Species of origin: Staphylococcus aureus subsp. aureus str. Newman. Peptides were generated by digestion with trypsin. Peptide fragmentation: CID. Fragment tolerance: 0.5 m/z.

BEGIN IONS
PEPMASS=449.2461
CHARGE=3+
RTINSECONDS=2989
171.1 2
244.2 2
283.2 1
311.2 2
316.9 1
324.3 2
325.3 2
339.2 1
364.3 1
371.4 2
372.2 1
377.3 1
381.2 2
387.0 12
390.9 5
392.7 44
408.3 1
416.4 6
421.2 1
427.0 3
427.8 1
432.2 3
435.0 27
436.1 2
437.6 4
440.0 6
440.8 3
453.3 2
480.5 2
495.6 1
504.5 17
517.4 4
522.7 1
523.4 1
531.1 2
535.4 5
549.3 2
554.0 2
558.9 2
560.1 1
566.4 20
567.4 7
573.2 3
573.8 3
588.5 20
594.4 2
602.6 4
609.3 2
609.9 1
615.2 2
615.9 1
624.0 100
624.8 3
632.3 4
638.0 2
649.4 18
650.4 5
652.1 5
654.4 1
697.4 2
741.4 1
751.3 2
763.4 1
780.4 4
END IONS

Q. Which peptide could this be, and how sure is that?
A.
* VAS[Dehydrated]VNIMNYKPK (high, 90%)

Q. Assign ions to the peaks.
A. 171.1 b2, 325.3 y5^2+, 387.0 y10-H2O^3+ or y10-NH3^3+, 390.9 y6^2+, 392.7 y10^3+, 504.5 y8^2+, 517.4 y4-H2O, 535.4 y4, 566.4 b6, 567.4 b6 iso1, 588.5 y10^2+, 624.0 y11^2+, 632.3 y5-NH3, 649.4 y5, 650.4 y5 iso1, 697.4 b7, 780.4 y6

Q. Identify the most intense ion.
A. The m/z 624.0 peak is y11^2+, meaning the last 11 residues (ASVNIMNYKPK), charge 2+.

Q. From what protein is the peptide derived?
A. Large ribosomal subunit protein uL23 (rplW, A6QJ90), residues 50 to 61.

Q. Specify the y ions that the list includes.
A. y4, y5, y6, y8, y10 and y11.